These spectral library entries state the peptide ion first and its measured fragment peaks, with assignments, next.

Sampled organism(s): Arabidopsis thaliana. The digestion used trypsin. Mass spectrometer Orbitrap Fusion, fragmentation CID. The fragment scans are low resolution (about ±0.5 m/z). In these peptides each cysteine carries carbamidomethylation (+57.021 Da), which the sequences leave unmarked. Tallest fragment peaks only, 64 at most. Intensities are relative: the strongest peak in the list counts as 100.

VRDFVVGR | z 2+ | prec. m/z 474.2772
175.09 4 y1
210.01 6
232.34 4
239.15 8 b2-NH3
299.26 7
314.22 7 y3-NH3
338.70 4
343.17 6 a3
361.01 13
367.05 4
371.19 15 b3
403.38 6
407.99 4
413.89 4
416.23 5
421.37 4
429.83 5
430.30 8 y4
433.88 5
436.43 9
438.69 11
439.06 31
442.99 4
444.43 4
444.80 5
451.76 9
452.11 8
452.88 8
454.33 8
455.32 6
455.97 79
456.50 16
456.99 100
457.55 9
457.98 18
458.46 33
458.82 9
459.75 4
461.73 8
464.74 16
465.23 31
465.67 39 precursor-H2O²⁺
466.30 7
469.36 4
515.71 5
556.45 5
577.47 27 y5
577.94 4
578.47 5
598.25 5
610.20 4
610.66 4
617.46 5 b5
658.35 4
666.43 4
688.46 5 a6
692.41 23 y6
693.44 11 y6 isotope
716.39 7 b6
716.71 5
717.46 6
721.37 4
773.39 11 b7
774.50 5 b7 isotope
Posterior probability: 0.99